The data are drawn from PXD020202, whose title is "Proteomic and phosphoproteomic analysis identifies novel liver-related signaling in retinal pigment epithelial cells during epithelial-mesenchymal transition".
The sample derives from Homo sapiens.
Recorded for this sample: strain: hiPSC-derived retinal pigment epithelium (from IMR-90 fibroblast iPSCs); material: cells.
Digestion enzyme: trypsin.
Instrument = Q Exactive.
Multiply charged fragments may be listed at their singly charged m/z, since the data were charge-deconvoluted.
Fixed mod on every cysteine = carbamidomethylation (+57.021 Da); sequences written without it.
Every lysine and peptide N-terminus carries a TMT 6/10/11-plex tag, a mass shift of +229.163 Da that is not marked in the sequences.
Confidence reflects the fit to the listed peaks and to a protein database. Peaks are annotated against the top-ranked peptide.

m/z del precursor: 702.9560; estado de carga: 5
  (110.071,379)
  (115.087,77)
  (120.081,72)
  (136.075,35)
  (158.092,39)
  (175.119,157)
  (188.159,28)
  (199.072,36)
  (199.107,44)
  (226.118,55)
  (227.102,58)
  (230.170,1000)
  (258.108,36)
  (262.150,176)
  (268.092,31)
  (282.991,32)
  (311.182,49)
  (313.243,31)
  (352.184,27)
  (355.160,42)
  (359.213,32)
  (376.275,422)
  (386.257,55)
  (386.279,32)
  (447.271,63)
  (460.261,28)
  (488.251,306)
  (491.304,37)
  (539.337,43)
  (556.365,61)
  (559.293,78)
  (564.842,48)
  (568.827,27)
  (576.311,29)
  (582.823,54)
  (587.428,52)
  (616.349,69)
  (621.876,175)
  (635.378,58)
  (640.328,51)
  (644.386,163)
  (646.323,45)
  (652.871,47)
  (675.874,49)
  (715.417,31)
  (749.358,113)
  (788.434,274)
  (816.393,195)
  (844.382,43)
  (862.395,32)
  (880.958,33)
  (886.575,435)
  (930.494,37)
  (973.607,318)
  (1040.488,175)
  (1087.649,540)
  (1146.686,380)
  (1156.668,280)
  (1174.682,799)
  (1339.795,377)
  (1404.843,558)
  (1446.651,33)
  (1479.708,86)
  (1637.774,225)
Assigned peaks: 175.119 -> y1 +R | 262.150 -> y2 +S | 488.251 -> y4 +PE | 749.358 -> y6 +FN | 1040.488 -> y9 +PGH | 1479.708 -> y13 | 1637.774 -> y15 +SA | 587.428 -> b1 +K | 386.279 -> b3++ +AL | 886.575 -> b4 +D | 973.607 -> b5 +S | 1087.649 -> b6 +N | 1174.682 -> b7 +S | 644.386 -> b8++ +L | 880.958 -> b12++ | 158.092 -> y1-NH3 | 1156.668 -> b7-H2O | 635.378 -> b8-H2O++ | 1146.686 -> a7 | 199.107 -> int EP-CO | 226.118 -> int APG | 227.102 -> int EP | 311.182 -> int PGR | 110.071 -> Imm-H | 120.081 -> Imm-F | 230.170 -> cleaved tag
Call: KALDSNSLENDDLSAPGREPGHFNPESR
Est. probability: 99%
Modifications: only the fixed ones
Calculated mass: 3509.7541 Da
Precursor mass error: -3.0 ppm
Share of listed intensity explained: 64%
Source protein: Leucine-rich repeat flightless-interacting protein 1 (LRRFIP1, Q32MZ4)
Residues: 762-789
Species: Homo sapiens
Observed mass: 3509.744 Da